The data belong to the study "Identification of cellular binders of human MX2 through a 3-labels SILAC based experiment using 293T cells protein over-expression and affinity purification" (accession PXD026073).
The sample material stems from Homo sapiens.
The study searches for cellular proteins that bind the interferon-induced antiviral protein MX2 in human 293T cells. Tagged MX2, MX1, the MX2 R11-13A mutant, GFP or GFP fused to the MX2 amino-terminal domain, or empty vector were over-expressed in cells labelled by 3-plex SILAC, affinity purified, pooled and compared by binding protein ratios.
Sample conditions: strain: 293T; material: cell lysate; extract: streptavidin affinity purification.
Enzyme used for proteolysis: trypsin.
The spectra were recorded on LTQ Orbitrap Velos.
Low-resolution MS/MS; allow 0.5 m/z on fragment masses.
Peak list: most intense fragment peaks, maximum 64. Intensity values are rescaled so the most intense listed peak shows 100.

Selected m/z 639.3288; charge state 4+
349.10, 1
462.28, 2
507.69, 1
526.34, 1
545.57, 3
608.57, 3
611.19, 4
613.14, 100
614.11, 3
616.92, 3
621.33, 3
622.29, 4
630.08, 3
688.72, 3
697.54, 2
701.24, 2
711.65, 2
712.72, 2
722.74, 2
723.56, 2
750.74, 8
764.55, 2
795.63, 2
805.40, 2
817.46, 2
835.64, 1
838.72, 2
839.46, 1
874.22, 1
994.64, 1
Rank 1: AQNAIAGEGMGISH(+57.02)ELITLEISSR [15%] or AQNAIAGEGM(+57.02)GISHELITLEISSR [10%] or (+57.02)-AQNAIAGEGMGISHELITLEISSR [5%] or AQNAIAGE(+57.02)GMGISHELITLEISSR [5%]
Peaks accounted for for the first candidate: none made